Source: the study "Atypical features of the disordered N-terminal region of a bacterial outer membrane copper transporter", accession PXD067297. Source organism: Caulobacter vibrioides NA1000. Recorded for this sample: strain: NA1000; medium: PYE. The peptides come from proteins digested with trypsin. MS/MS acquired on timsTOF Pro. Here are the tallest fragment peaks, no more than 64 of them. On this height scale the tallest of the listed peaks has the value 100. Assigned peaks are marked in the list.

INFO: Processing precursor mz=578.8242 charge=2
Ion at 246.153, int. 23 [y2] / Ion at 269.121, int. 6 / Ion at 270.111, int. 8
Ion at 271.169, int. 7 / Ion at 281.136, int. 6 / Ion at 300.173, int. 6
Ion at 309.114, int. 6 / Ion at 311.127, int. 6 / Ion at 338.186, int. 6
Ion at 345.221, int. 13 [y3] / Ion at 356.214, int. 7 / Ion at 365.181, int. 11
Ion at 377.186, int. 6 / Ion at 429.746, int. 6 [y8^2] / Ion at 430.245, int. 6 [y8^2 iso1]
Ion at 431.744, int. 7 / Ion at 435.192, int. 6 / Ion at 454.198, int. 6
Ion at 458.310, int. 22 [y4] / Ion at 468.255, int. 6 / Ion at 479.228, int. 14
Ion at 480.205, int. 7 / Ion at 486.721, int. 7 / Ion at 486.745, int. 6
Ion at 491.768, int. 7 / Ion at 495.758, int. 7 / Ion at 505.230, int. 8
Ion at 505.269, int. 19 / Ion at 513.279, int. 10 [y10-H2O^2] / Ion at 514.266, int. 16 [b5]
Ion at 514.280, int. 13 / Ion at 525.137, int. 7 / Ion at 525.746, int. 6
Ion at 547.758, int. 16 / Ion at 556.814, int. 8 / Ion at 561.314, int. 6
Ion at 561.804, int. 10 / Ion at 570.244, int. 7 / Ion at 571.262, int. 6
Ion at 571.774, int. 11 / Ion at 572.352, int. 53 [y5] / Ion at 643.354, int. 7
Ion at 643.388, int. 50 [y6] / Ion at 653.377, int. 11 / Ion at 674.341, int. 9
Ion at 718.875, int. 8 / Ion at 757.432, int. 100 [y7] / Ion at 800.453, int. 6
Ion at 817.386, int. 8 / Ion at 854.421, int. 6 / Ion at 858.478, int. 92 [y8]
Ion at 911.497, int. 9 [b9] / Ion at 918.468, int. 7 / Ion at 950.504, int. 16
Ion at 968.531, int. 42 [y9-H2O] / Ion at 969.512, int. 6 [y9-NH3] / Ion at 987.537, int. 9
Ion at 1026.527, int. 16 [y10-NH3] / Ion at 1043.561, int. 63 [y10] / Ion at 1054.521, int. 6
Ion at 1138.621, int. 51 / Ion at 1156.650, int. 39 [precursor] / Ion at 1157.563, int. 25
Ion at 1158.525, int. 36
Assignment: IGQTNANLVAR (99%)
Modified residues: none
Chemical formula: C48H85N17O16
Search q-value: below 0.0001
From protein: Tryptophan halogenase (CCNA_00828, A0A0H3C4P5)
Neutral mass: 1155.634 Da
Residues the ladder does not order: G2-Q3, A10-R11